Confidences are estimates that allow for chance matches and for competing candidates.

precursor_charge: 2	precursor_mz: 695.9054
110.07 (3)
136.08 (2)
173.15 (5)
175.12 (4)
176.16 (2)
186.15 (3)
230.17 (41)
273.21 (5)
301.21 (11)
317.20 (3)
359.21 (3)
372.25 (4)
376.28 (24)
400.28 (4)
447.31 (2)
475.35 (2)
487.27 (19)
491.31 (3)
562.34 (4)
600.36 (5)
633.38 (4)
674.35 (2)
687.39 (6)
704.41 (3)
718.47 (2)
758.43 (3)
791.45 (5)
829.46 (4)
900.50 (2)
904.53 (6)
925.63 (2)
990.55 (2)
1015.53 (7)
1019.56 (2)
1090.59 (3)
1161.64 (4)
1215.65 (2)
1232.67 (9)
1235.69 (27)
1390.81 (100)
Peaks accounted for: 376.28 y1 +K(+229.16) | 491.31 y2 +D | 562.34 y3 +A | 633.38 y4 +A | 704.41 y5 +A | 791.45 y6 +S | 904.53 y7 +L | 1019.56 y8 +D | 1090.59 y9 +A | 301.21 b1 +(+229.16)-A | 372.25 b2 +A | 487.27 b3 +D | 600.36 b4 +L | 687.39 b5 +S | 758.43 b6 +A | 829.46 b7 +A | 900.50 b8 +A | 1015.53 b9 +D | 273.21 a1 | 1390.81 parent | 230.17 whole tag
Match: (+229.16)-AADLSAAADK(+229.16)
ID confidence: probable, 90%
Modified residues: a TMT 6/10/11-plex tag on the N-terminus and a TMT 6/10/11-plex tag on K10 | Chemical formula: C54[13C]8H105N13[15N]2O20 | Mass error: +6.7 ppm | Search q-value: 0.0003 | Taxon: Cupriavidus necator | Peptide ends: one end was not made by the enzyme | Order taken from the database: none

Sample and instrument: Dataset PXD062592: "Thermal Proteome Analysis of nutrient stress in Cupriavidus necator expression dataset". Sampled organism(s): Cupriavidus necator H16. Sample conditions: strain: H16; material: cells. The proteins were cleaved with trypsin. Mass spectrometer used: Q Exactive. Processing: isotope clusters collapsed and converted to charge 1; other peaks left as measured.